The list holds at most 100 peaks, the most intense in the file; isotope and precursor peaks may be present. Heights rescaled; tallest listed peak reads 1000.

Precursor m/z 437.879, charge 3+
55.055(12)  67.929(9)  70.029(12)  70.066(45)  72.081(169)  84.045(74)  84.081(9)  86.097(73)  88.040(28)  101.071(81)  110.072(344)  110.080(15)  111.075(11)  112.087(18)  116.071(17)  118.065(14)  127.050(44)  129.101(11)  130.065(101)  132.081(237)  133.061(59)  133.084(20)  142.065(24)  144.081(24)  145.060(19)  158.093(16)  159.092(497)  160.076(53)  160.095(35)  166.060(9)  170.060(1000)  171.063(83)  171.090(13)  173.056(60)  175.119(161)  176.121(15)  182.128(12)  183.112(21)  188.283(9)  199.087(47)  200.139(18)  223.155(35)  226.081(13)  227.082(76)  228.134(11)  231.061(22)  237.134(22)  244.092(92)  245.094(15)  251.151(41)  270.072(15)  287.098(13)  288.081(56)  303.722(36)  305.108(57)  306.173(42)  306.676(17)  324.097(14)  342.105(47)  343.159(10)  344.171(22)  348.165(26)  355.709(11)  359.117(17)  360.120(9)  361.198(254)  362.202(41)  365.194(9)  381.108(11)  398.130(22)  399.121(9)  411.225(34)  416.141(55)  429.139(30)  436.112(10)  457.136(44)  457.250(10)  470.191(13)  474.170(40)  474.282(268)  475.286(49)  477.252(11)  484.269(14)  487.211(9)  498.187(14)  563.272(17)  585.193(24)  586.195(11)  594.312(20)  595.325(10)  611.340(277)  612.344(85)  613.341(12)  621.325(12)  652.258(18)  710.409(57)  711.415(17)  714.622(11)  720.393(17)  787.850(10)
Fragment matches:
159.092: immonium W
110.072: immonium H
611.340: y_4
474.282: y_3
361.198: y_2
72.081: immonium V
175.119: y_1
244.092: int. DQ
612.344: y_4 M+1
101.071: immonium Q
84.045: immonium Q-NH3
86.097: immonium L/I
173.056: int. GD
710.409: y_5
288.081: int. GDD
416.141: int. GDDQ
475.286: y_3 M+1
306.173: y_4++
251.151: int. HI
362.202: y_2 M+1
160.095: immonium W M+1
223.155: int. HI-CO
411.225: y_6-NH3++
88.040: immonium D
585.193: b_5-NH3
344.171: y_2-NH3
237.134: int. VH
231.061: int. DD
594.312: y_4-NH3
145.060: int. GD-CO
112.087: immonium R-NH3
200.139: int. QV-CO
306.676: y_4++ M+1
711.415: y_5 M+1
563.272: y_9++
359.117: int. DDQ
158.093: y_1-NH3
245.094: int. DQ M+1
176.121: y_1 M+1
228.134: int. QV
477.252: y_7++
111.075: immonium H M+1
355.709: y_5++
586.195: b_5-NH3 M+1
343.159: int. DQV
457.250: y_3-NH3
365.194: int. QVH
Peptide candidates:
  WGDDQVHIWR	99%
Chemical formula: C60H82N18O16
Bond coverage: 7 of 9
Source protein: 2,3-bisphosphoglycerate-dependent phosphoglycerate mutase (gpmA, A0A3F3HHC1)
Location: 105-114
Species: Fructobacillus tropaeoli

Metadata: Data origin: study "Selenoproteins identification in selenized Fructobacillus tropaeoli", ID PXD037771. Sample from Fructobacillus tropaeoli. Conditions of this sample: strain: CRL 2034; material: cell-free extract; medium: MRSf; time: 24 h growth; extract: size-exclusion chromatography selenium peak fraction, trypsin digest. Proteolysis was carried out with trypsin. Acquisition details: instrument Q Exactive HF, fragmentation HCD.